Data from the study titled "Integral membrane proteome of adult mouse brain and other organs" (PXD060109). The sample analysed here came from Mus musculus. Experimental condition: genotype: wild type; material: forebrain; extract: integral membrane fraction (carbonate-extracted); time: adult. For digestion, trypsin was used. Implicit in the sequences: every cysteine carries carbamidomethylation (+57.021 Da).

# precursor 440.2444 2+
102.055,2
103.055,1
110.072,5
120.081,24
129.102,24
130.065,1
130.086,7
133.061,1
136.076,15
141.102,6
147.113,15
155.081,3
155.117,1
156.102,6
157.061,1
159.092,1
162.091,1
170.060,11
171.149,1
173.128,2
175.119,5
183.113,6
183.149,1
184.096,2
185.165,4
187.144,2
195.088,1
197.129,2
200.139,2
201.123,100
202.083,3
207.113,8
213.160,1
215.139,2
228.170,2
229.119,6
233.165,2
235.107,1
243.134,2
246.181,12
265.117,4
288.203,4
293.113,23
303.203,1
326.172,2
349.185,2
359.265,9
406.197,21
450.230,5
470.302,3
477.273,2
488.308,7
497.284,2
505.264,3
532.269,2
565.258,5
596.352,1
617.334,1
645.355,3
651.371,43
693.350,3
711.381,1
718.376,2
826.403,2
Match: DIYELVK
Match confidence: almost certain, 99%
Modified residues: none
Precursor mass error: -0.8 ppm
Cleavages seen: 5 of 6
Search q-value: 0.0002
Assigned peaks: 201.123 = a2, 651.371 = y5, 129.102 = y1-H2O, 293.113 = int. YE, 406.197 = int. IYE, 136.076 = imm. Y, 147.113 = y1, 246.181 = y2, 359.265 = y3, 130.086 = y1-NH3, 488.308 = y4, 229.119 = b2, 185.165 = int. LV-CO, 265.117 = int. YE-CO, 505.264 = int. YELV, 470.302 = y4-H2O, 243.134 = int. EL, 102.055 = imm. E, 228.170 = y2-H2O, 215.139 = int. EL-CO, 213.160 = int. LV